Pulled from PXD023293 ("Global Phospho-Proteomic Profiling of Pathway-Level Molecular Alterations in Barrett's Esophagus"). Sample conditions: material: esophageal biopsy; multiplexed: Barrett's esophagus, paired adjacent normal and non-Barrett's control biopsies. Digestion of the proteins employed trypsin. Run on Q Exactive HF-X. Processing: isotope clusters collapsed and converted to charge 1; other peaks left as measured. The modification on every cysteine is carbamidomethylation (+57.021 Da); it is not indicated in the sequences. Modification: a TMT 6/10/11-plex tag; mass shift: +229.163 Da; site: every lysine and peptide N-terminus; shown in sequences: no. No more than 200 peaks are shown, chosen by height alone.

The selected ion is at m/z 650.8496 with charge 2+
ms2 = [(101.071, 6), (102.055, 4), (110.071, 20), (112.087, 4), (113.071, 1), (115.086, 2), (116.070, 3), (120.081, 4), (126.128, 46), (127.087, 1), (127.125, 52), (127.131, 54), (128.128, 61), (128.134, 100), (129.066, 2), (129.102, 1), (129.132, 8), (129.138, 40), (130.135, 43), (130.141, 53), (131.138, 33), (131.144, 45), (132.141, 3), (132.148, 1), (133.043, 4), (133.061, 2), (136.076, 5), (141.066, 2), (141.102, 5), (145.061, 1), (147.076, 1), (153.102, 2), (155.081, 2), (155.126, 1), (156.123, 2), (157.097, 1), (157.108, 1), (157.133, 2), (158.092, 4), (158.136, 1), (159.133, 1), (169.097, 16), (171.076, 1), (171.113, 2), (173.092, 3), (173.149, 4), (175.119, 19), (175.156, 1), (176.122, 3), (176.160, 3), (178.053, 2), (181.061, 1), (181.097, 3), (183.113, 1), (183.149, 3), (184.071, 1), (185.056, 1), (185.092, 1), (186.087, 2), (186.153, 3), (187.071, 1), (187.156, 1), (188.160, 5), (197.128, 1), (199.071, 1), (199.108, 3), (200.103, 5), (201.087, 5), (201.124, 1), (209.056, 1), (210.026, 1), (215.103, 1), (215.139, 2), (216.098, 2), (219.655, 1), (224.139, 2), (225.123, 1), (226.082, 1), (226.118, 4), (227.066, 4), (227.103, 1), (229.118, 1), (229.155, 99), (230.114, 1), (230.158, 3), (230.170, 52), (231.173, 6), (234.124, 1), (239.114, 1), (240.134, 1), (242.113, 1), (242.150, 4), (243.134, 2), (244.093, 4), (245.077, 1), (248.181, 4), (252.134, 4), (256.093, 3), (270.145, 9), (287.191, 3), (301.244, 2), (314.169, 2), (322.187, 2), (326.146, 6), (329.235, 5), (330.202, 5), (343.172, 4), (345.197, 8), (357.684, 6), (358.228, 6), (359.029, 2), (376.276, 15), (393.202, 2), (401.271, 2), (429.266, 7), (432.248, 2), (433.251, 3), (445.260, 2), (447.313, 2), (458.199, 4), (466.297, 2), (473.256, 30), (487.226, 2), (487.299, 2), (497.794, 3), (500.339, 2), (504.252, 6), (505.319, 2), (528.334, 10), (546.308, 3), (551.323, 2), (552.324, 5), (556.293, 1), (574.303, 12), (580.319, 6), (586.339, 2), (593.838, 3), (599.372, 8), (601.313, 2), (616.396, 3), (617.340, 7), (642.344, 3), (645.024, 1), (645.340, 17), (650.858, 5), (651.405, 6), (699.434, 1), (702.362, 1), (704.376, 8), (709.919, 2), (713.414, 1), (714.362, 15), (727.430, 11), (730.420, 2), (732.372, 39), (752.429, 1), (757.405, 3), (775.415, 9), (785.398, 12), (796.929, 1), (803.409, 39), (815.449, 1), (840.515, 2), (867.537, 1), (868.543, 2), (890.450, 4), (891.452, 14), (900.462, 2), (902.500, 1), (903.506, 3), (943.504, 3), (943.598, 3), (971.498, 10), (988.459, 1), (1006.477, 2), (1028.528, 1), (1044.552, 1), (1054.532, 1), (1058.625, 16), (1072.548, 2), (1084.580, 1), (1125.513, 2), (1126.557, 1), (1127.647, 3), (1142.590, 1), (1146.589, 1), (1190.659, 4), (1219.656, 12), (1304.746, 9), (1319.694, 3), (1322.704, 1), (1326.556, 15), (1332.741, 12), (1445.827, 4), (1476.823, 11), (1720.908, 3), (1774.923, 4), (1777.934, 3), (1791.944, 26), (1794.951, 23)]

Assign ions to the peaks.
101.071: imm(Q) | 126.128: tag reporter | 127.125: tag reporter | 127.131: tag reporter | 128.128: tag reporter | 128.134: tag reporter | 129.132: tag reporter | 129.138: tag reporter | 130.135: tag reporter | 130.141: tag reporter | 131.138: tag reporter | 131.144: tag reporter | 132.141: tag reporter 13C | 132.148: tag reporter 13C | 229.155: y2 | 230.114: int. ASA | 230.158: y2 13C | 230.170: whole tag | 231.173: whole tag 13C | 240.134: int. APA | 252.134: int. PAT-H2O | 270.145: int. PAT | 330.202: y3 | 345.197: b1 | 445.260: a2 | 473.256: b2 | 546.308: a3 | 551.323: y6-H2O | 556.293: b3-H2O | 574.303: b3 | 645.340: b4 | 704.376: a5 | 714.362: b5-H2O | 732.372: b5 | 775.415: a6 | 785.398: b6-H2O | 803.409: b6 | 900.462: b7 | 943.504: a8 | 971.498: b8 | 1044.552: a9 | 1054.532: b9-H2O | 1072.548: b9

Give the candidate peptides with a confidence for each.
DQTASAPATPL
Confidence: confident, 99%